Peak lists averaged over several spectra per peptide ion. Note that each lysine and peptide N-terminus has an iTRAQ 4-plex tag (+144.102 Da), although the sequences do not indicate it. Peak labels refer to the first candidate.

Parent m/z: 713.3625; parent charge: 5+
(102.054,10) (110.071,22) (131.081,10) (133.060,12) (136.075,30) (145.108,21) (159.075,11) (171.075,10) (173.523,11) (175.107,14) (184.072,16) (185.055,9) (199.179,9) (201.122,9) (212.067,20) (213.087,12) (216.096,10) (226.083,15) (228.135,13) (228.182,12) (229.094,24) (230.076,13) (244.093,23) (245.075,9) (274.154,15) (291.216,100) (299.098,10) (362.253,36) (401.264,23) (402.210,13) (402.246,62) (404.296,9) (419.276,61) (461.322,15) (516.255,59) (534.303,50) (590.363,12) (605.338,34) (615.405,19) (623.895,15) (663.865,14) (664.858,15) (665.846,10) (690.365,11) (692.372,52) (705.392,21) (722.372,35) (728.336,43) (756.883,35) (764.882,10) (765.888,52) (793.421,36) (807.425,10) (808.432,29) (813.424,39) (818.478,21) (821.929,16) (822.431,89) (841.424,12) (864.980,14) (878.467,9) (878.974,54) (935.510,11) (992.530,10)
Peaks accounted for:
291.216: y1 +K
419.276: y2 +Q
534.303: y3 +D
605.338: y4 +A
692.372: y5 +S
793.421: y6 +T
274.154: b1 +E
402.210: b2 +Q
516.255: b3 +N
728.336: b5 +PD
841.424: b6 +L
664.858: b9^2+ +SQK
722.372: b10^2+ +D
765.888: b11^2+ +S
822.431: b12^2+ +L
878.974: b13^2+ +I
935.510: b14^2+ +L
992.530: b15^2+ +N
401.264: y2-H2O
402.246: y2-NH3
756.883: b11-H2O^2+
813.424: b12-H2O^2+
131.081: internal SA-CO
159.075: internal SA
201.122: internal LS
213.087: internal PD
216.096: internal SQ
226.083: internal NE-H2O
228.135: internal LN
229.094: internal NN
230.076: internal ND
244.093: internal NE
102.054: E immonium
145.108: intact tag
What it could be:
* EQNPDLSQKDSLILNENNNDSLTSADQK	very high
Chemical formula: C139[13C]9H244N41[15N]3O57
Calculated monoisotopic mass: 3561.7760 Da
Share of listed intensity explained: 70%
Backbone bonds with an ion: 18 of 27
Stretches of unproven order: P4-D5, S7-K9, E16-L22

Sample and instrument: The biological material was derived from Plasmodium falciparum. For these spectra the fragmentation method was HCD.